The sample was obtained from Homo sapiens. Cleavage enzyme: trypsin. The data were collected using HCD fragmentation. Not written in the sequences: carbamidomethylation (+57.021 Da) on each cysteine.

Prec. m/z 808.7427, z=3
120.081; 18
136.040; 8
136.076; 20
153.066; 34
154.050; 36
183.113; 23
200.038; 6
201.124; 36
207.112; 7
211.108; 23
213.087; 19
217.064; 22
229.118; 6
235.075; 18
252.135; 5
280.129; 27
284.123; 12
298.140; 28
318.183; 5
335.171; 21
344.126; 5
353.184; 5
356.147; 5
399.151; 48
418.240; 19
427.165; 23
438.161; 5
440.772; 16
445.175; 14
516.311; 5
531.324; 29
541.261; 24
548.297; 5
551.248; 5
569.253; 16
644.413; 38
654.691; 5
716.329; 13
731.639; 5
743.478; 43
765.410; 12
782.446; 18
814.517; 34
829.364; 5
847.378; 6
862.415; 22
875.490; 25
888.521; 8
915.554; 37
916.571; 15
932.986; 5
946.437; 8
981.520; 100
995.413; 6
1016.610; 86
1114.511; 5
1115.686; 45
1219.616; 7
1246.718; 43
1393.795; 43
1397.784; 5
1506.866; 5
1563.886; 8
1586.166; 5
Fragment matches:
ion	m/z
y3	418.240
y4	531.324
y5	644.413
y6	743.478
y7	814.517
y8	915.554
y9	1016.610
y10	1115.686
y11	1246.718
y12	1393.795
y13	1506.866
y14	1563.886
y14^2	782.446
y16^2	875.490
y17^2	932.986
y18^2	981.520
b2	229.118
b2-H2O	211.108
b3-H2O	298.140
b4-H2O	445.175
b11-CH4SO	1114.511
a2	201.124
internal PD	213.087
internal SM[Oxidation]-H2O	217.064
internal SM[Oxidation]	235.075
internal PDA	284.123
internal GLF	318.183
internal PDAD	399.151
internal PDADGL	569.253
imm. F	120.081
Suggested sequence: EVSM[Oxidation]PDADGLFMVTTAVIIRDK, 99%
Chemical formula: C105H174N26O35S2; Calculated mass: 2423.2076 Da; Precursor mass error: -0.6 ppm; Share of listed intensity explained: 68%; Taxon: Homo sapiens; Neutral mass: 2423.206 Da; Order not fixed by the main ion series: E1-V2, S3-M4, A7-D8, R20-K22